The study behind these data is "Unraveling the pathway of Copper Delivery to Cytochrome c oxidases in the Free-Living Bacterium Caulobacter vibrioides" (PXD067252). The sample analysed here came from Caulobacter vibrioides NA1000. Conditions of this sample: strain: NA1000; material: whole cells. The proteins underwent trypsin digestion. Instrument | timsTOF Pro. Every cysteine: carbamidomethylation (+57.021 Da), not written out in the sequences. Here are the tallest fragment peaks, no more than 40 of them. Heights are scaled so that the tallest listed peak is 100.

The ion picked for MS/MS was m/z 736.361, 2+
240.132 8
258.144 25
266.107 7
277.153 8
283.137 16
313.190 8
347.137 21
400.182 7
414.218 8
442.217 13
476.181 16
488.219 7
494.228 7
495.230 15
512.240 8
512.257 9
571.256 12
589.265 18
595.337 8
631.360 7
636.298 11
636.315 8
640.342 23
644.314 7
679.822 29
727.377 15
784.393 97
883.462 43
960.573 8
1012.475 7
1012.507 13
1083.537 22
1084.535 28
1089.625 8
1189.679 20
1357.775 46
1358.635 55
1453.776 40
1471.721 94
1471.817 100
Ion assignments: 640.34 y(6), 727.38 y(7), 784.39 y(8), 883.46 y(9), 1012.51 y(10), 1083.54 y(11), 636.30 y(13) 2+, 1358.64 y(14), 679.82 y(14) 2+, 258.14 b(3), 589.27 b(6), 240.13 b(3)-H2O, 442.22 b(5)-H2O, 571.26 b(6)-H2O, 1471.72 precursor, 347.14 internal-SGMA, 1084.54 y(11) 13C
Best candidate: LSGMAEVGSGGLHEK
Conf.: 99%
Chemical formula: C61H102N18O22S
Monoisotopic mass: 1470.7137 Da
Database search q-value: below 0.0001
From protein: Type I restriction-modification system restriction subunit (CCNA_00659, A0A0H3C5A5)
Location: 901-915
Residues the ladder does not order: G10-K15
Further peaks fit a co-eluting peptide: NPATGATIEIAASKK, 2+, precursor 736.41. Ions: 283.14 b(3), 960.57 y(9), 1189.68 y(12), 1357.78 y(14)